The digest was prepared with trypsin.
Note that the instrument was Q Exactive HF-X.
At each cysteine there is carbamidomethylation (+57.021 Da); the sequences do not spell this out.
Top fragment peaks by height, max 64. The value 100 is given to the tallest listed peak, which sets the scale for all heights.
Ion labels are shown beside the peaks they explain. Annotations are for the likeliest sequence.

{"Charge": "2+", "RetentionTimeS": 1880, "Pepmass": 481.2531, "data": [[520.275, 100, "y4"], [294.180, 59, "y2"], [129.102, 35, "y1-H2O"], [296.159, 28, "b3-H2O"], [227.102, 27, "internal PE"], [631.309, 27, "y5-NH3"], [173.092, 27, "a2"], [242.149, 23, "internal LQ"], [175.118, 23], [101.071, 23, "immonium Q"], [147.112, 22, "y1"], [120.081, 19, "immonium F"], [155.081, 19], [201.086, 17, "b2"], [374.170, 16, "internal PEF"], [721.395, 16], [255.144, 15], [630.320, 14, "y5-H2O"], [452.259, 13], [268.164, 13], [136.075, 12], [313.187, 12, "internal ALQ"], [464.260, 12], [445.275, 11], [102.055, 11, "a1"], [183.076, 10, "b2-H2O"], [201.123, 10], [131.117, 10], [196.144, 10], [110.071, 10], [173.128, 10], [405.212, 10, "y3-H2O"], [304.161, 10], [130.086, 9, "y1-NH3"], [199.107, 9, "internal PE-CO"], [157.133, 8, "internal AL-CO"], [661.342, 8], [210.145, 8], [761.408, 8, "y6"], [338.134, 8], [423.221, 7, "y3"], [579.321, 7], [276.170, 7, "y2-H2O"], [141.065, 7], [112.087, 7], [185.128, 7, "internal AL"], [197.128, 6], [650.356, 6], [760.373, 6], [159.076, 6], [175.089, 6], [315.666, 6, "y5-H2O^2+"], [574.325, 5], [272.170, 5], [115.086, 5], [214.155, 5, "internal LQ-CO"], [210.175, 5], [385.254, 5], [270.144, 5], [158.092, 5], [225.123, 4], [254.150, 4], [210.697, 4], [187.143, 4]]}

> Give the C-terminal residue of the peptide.
That is lysine (K).

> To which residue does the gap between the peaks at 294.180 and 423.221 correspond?
Here the gap is 129.041, a match for glutamate (E) with its residue mass of 129.043.

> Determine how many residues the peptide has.
Residues: 8.

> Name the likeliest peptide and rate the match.
- EALQPEFK	confident

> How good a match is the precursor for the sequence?
The calculated value is m/z 481.2531, and the resulting error is 0.0 ppm.

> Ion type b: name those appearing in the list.
b2.